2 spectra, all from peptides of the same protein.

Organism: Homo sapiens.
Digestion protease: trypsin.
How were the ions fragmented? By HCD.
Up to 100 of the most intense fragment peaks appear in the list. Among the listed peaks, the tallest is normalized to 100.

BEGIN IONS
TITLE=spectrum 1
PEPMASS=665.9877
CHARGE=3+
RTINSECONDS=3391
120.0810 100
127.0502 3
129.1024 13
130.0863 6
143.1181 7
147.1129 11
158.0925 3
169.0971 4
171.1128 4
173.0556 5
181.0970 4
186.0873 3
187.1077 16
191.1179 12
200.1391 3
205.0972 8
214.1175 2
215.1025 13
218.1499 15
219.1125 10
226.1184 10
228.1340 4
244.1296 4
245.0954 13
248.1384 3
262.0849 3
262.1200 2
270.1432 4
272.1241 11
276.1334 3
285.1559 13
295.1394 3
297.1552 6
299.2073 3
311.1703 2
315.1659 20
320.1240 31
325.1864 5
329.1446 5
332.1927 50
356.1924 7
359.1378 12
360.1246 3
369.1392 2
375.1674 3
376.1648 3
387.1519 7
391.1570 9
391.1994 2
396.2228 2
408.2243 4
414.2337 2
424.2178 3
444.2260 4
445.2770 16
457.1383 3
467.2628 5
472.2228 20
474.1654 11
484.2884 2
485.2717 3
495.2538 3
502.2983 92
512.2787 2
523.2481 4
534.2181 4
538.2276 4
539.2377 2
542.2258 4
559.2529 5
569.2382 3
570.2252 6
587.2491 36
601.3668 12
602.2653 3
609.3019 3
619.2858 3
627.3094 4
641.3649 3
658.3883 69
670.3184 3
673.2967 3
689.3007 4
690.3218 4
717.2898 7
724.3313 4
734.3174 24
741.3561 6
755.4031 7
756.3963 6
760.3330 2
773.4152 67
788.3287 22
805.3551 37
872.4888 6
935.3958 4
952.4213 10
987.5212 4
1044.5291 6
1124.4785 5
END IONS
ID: DPM[+15.9949]NLFAFGDVDGVGINAK (prob. 0.99)
Interpreted peaks: y1 at 147.1129, y2 at 218.1499, y3 at 332.1927, y4 at 445.2770, y5 at 502.2983, y6 at 601.3668, y7 at 658.3883, y8 at 773.4152, y9 at 872.4888, y11 at 1044.5291, b3 at 360.1246, b4 at 474.1654, b5 at 587.2491, b6 at 734.3174, b7 at 805.3551, b8 at 952.4213, b10 at 1124.4785, y1-H2O at 129.1024, y1-NH3 at 130.0863, y2-H2O at 200.1391, y3-NH3 at 315.1659, y5-NH3 at 485.2717, y7-NH3 at 641.3649, y8-H2O at 755.4031, b4-NH3 at 457.1383, b5-CH4SO at 523.2481, b5-H2O at 569.2382, b5-NH3 at 570.2252, b6-CH4SO at 670.3184, b6-NH3 at 717.2898, b7-CH4SO at 741.3561, b7-NH3 at 788.3287, b8-NH3 at 935.3958, a5 at 559.2529, internal-GI-CO at 143.1181, internal-NA-CO at 158.0925, internal-GI at 171.1128, internal-GD at 173.0556, internal-NA at 186.0873, internal-DV-CO at 187.1077, internal-FA-CO at 191.1179, internal-FG at 205.0972, internal-GVG at 214.1175, internal-DV at 215.1025, internal-FA at 219.1125, internal-NL at 228.1340, internal-PM[+15.9949] at 245.0954, internal-M[+15.9949]N at 262.0849, internal-GDV at 272.1241, internal-AFG at 276.1334, internal-GIN at 285.1559, internal-FGD at 320.1240, internal-DGVG at 329.1446, internal-GINA at 356.1924, internal-PM[+15.9949]N at 359.1378, internal-M[+15.9949]NL at 375.1674, internal-GDVD at 387.1519, internal-PM[+15.9949]NL at 472.2228, immonium F at 120.0810

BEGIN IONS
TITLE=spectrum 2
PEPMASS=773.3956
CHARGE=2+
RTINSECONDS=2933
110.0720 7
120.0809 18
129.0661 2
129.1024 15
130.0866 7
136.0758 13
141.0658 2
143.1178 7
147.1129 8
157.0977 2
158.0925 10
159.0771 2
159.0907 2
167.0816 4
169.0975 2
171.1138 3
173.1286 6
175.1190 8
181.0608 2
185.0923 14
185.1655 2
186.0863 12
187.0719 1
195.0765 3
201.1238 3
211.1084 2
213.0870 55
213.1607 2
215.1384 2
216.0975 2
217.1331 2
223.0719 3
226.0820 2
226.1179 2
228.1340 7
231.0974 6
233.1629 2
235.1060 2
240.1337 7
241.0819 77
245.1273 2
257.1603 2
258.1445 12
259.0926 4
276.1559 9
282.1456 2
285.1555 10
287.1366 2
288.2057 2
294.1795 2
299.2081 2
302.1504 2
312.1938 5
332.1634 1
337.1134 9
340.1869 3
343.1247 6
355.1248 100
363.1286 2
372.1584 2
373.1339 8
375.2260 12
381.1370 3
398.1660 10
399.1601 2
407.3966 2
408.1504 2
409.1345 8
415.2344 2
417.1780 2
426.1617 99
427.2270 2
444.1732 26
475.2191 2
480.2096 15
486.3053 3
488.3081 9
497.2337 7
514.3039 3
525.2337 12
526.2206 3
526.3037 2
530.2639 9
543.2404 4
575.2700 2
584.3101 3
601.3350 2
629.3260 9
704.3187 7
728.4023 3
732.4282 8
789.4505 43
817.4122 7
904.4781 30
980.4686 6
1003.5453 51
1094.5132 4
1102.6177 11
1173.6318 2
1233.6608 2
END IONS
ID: [+42.0106]-SENAVVDGPFLVEK (prob. 0.99)
Interpreted peaks: y1 at 147.1129, y2 at 276.1559, y3 at 375.2260, y4 at 488.3081, y6 at 732.4282, y7 at 789.4505, y8 at 904.4781, y9 at 1003.5453, y10 at 1102.6177, b2 at 259.0926, b3 at 373.1339, b4 at 444.1732, b5 at 543.2404, y1-H2O at 129.1024, y1-NH3 at 130.0866, y2-H2O at 258.1445, b2-H2O at 241.0819, b3-H2O at 355.1248, b4-H2O at 426.1617, b5-H2O at 525.2337, a2 at 231.0974, internal-AV-CO at 143.1178, internal-NA-CO at 158.0925, internal-AV at 171.1138, internal-LV-CO at 185.1655, internal-NA at 186.0863, internal-LV at 213.1607, internal-PF-CO at 217.1331, internal-PF at 245.1273, internal-NAV at 285.1555, internal-GPF at 302.1504, internal-GPFL at 415.2344, internal-DGPF at 417.1780, immonium F at 120.0809

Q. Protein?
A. NHL repeat-containing protein 2 (NHLRC2, Q8NBF2).

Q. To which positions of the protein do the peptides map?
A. DPMNLFAFGDVDGVGINAK (455-473), SENAVVDGPFLVEK (574-587).

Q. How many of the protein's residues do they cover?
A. 5%, that is 33 of 726 residues.